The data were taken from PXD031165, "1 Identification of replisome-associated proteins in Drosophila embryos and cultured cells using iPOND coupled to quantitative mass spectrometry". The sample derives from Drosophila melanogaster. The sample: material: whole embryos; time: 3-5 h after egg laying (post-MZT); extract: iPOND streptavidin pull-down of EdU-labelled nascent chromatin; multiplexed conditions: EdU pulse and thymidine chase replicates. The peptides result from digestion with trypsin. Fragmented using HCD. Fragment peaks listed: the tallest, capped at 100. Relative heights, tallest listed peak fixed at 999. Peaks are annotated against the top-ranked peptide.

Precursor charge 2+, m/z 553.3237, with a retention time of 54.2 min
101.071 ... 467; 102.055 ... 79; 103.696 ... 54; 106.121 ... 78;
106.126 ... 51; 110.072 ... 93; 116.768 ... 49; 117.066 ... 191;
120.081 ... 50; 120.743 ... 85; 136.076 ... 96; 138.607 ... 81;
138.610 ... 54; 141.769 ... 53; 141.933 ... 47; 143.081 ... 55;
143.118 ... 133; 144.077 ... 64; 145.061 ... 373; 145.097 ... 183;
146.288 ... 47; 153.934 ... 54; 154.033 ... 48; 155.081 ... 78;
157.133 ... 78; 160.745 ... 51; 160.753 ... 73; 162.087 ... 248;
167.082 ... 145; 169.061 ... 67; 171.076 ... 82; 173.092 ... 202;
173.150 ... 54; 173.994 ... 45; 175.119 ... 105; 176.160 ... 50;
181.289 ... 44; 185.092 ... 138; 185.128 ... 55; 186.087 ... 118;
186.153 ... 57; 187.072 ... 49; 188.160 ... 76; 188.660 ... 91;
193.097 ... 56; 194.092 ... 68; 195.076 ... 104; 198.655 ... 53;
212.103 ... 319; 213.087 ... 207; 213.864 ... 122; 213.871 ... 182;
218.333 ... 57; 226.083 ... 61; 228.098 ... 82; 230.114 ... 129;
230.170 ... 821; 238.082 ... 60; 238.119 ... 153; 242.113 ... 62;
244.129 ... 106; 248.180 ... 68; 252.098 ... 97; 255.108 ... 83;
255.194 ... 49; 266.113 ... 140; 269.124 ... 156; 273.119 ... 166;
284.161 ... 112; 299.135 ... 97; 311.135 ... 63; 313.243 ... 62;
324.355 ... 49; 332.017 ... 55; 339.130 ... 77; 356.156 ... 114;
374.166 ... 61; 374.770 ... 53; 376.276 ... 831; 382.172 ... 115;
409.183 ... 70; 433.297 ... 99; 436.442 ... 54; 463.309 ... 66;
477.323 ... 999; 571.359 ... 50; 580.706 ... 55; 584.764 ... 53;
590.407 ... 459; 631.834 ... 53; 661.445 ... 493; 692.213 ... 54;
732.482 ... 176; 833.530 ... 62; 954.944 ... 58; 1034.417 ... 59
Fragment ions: 376.276 y1 +K[TMT6plex]; 477.323 y2 +T; 590.407 y3 +L; 661.445 y4 +A; 732.482 y5 +A; 833.530 y6 +T; 145.061 b2 +SG; 273.119 b3 +Q; 374.166 b4 +T; 255.108 b3-18; 356.156 b4-18; 117.066 a2; 244.129 internal TAA; 101.071 immonium Q; 230.170 intact tag
Candidate: SGQTAALTK[TMT6plex]
Confidence: 0.99
Also possible: none close
Formula: C44[13C]4H85N12[15N]O16; Calculated mass: 1104.6342 Da; Precursor mass error: -1.2 ppm; Share of listed intensity explained: 44%; Bond coverage: 7 of 8; Species: Drosophila melanogaster; Precursor neutral mass: 1104.633 Da